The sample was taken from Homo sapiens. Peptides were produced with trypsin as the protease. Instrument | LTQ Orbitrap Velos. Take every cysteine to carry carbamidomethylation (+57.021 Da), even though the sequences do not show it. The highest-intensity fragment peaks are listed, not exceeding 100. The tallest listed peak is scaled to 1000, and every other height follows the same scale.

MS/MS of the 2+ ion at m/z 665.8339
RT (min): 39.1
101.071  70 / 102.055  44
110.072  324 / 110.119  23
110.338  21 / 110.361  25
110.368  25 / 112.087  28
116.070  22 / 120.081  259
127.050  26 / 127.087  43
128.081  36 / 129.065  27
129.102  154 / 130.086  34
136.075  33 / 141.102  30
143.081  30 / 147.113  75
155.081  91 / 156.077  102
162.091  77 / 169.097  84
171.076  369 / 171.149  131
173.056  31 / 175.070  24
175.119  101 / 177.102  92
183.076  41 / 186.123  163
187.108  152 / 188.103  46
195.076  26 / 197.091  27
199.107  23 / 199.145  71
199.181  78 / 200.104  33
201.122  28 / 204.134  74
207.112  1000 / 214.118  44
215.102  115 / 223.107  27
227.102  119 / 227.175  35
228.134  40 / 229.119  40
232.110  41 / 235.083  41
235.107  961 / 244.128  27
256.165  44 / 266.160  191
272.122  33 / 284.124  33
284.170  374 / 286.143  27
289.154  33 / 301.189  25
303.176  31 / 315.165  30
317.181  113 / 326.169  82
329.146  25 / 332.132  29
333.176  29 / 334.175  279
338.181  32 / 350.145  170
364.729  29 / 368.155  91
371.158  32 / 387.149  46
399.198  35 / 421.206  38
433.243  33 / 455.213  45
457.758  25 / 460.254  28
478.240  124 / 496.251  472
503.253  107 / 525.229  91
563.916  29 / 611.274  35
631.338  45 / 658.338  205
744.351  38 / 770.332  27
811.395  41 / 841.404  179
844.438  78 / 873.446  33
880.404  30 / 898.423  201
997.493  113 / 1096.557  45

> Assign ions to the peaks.
147.113 [y1], 284.170 [y2], 399.198 [y3], 496.251 [y4], 611.274 [y5], 811.395 [y7], 898.423 [y8], 997.493 [y9], 1096.557 [y10], 235.107 [b2], 334.175 [b3], 433.243 [b4], 129.102 [y1-H2O], 130.086 [y1-NH3], 266.160 [y2-H2O], 478.240 [y4-H2O], 207.112 [a2], 169.097 [internal-VS-H2O], 171.149 [internal-VV-CO], 175.070 [internal-SS], 187.108 [internal-VS], 199.145 [internal-VV], 201.122 [internal-SL], 229.119 [internal-LD], 326.169 [internal-LDP], 350.145 [internal-PDH], 110.072 [H immonium], 120.081 [F immonium]

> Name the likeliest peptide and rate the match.
SFVVSSLDPDHK
Est. probability: 0.99
Also possible: none

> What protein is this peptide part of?
Tenascin-X (TNXB, P22105), residues 1211 to 1222.

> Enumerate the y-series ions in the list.
y1, y2, y3, y4, y5, y7, y8, y9 and y10.

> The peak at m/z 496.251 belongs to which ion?
The peak at m/z 496.251 belongs to y4, i.e. the last 4 residues (PDHK), charge 1+.

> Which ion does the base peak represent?
m/z 207.112 is assigned as a2, that is, the first 2 residues (SF), charge 1+, minus CO.